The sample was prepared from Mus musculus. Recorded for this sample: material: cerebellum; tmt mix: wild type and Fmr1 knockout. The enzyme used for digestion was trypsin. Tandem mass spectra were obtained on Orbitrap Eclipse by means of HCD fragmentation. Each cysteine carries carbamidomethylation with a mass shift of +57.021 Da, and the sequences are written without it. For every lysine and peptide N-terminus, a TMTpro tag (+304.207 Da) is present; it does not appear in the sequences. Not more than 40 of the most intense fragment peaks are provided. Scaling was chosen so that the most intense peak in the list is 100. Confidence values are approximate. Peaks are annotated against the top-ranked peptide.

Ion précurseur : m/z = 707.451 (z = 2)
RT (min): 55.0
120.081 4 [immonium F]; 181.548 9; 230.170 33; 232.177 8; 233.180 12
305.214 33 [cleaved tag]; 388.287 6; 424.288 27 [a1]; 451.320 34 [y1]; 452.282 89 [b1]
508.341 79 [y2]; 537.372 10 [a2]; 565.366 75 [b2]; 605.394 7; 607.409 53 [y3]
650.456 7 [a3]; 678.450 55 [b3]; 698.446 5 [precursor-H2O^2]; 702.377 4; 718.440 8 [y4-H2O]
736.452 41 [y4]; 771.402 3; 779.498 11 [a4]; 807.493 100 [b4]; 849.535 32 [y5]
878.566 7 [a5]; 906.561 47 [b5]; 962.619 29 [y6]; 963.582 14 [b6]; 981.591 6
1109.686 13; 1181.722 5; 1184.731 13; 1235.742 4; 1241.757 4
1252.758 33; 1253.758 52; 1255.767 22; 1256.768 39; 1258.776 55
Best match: FLLEVGK 99%
Chemical formula: C55[13C]14H114N10[15N]4O16
Theoretical neutral mass: 1412.8888 Da
Intensity explained: 70%
Bond coverage: 6 of 6
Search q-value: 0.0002
Source protein: Synaptic vesicle glycoprotein 2C (Sv2c, Q69ZS6)
Location: 346-352
Taxon: Mus musculus
Residues whose order the peaks leave open: none